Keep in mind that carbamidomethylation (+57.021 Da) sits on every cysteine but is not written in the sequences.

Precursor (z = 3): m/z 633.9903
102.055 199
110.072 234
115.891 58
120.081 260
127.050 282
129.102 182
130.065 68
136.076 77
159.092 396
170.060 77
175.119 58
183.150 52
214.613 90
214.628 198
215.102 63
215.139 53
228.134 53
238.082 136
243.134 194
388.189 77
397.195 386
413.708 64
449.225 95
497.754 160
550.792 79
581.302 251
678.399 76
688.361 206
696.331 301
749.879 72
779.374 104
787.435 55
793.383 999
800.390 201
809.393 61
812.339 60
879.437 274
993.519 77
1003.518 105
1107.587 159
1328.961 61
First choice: SKDAPPFGPPIPN[Deamidated]GTTFR
Match probability: 90%
Mods: deamidation on N13 | Formula: C87H130N22O26 | Error: -1.9 ppm | Explained intensity: 52% | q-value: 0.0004 | From protein: Signal-induced proliferation-associated 1-like protein 3 (Sipa1l3, G3X9J0) | Precursor neutral mass: 1898.949 Da | Order taken from the database: S1-A4, P5-G8, G14-F17
Peaks accounted for:
| m/z | ion |
|---|---|
| 175.12 | y1 |
| 581.30 | y5 |
| 696.33 | y6 |
| 793.38 | y7 |
| 397.20 | y7(2+) |
| 1003.52 | y9 |
| 550.79 | y10(2+) |
| 749.88 | y14(2+) |
| 800.39 | b8 |
| 449.23 | b9(2+) |
| 497.75 | b10(2+) |
| 1107.59 | b11 |
| 388.19 | y7-H2O(2+) |
| 879.44 | b9-H2O |
| 120.08 | immonium F |

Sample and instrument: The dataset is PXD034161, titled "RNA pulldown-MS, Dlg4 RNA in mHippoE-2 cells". Source organism: Mus musculus. Recorded for this sample: strain: mHippoE-2; material: hippocampal cell line lysate; extract: RNA pulldown, streptavidin-agarose, biotin elution. Proteolysis was carried out with trypsin. Run on Q Exactive HF.